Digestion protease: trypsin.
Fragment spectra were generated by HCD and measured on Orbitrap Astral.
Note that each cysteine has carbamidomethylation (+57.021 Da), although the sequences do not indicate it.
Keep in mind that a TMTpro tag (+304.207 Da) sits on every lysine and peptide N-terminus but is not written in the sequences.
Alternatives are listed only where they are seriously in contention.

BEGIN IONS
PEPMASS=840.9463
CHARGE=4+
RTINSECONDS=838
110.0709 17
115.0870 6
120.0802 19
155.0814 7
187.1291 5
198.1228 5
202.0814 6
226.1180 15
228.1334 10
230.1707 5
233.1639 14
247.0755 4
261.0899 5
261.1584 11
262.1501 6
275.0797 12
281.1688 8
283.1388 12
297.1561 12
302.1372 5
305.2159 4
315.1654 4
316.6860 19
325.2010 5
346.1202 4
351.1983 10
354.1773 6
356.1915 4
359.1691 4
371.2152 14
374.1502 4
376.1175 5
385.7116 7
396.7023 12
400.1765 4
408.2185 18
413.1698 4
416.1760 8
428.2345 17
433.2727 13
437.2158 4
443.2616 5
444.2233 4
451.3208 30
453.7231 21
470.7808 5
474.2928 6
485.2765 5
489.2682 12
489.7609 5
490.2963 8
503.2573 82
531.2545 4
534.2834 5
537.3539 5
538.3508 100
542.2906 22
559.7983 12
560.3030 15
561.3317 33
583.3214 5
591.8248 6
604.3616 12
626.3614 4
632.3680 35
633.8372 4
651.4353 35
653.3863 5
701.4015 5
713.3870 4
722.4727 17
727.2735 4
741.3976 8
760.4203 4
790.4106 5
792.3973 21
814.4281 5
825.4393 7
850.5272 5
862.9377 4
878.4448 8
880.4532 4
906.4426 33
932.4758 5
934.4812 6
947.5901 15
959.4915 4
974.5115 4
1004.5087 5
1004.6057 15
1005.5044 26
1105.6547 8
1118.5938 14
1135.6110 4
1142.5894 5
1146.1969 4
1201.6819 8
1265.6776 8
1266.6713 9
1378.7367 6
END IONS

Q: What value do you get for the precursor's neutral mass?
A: The value is 3359.756 Da, the product of (m/z − 1.00728) and 4.

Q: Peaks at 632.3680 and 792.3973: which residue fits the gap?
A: Observed difference: 160.0293. Matching residue: cysteine (C) with carbamidomethylation. Residue mass: 160.0306.

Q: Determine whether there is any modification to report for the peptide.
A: Yes, specifically oxidation on M15.

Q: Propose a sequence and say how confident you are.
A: QGAACNVLFVNSVDM[+15.9949]ESLTGPQAISK (probable, 90%)

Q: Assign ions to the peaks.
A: {"451.3208": "y1", "538.3508": "y2", "651.4353": "y3", "722.4727": "y4", "850.5272": "y5", "947.5901": "y6", "474.2928": "y6²⁺", "1004.6057": "y7", "1105.6547": "y8", "653.3863": "y10²⁺", "433.2727": "b1", "490.2963": "b2", "561.3317": "b3", "632.3680": "b4", "792.3973": "b5", "906.4426": "b6", "1005.5044": "b7", "1118.5938": "b8", "878.4448": "a6", "283.1388": "internal GPQ", "297.1561": "internal PQA", "302.1372": "internal SVD", "346.1202": "internal ACN", "354.1773": "internal GPQA", "374.1502": "internal CNV", "416.1760": "internal NSVD", "120.0802": "imm(F)", "305.2159": "whole tag"}

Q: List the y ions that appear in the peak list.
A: y1, y2, y3, y4, y5, y6, y7, y8 and y10.

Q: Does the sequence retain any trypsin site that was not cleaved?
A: There are none.